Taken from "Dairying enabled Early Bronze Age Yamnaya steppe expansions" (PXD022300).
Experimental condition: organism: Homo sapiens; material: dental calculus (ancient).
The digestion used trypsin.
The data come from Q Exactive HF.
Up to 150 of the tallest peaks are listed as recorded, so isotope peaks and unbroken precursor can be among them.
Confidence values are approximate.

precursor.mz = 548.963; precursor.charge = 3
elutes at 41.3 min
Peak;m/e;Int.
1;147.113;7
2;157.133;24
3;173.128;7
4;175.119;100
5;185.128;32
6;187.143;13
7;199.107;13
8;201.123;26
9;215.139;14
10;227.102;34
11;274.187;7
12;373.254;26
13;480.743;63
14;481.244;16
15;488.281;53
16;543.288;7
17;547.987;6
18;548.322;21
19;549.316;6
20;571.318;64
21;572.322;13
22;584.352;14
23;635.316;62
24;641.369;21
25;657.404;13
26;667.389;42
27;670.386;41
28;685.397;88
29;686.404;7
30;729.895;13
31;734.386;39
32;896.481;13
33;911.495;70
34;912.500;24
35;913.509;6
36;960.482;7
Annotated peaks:
173.13: int(VT-CO)
175.12: y1
199.11: int(TP)
201.12: int(VT)
227.10: int(PE)
274.19: y2
373.25: y3
480.74: y8^2
481.24: y8^2 M+1
488.28: y4
543.29: precursor-NH3^3
571.32: y5-CH4SO
572.32: y5-CH4SO M+1
584.35: b6
635.32: y5
657.40: a7
667.39: b7-H2O
670.39: y6-CH4SO
685.40: b7
686.40: b7 M+1
734.39: y6
896.48: y8-CH4SO
911.50: b9
912.50: b9 M+1
913.51: b9 M+2
960.48: y8
First choice: GGLRVTTPEVM[Oxidation]DVVR
Assignment confidence: 0.99
Alternatives: -
Formula: C69H121N21O23S | Calculated monoisotopic mass: 1643.8665 Da | Matched intensity: 85% | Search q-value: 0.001 | Measured neutral mass: 1643.867 Da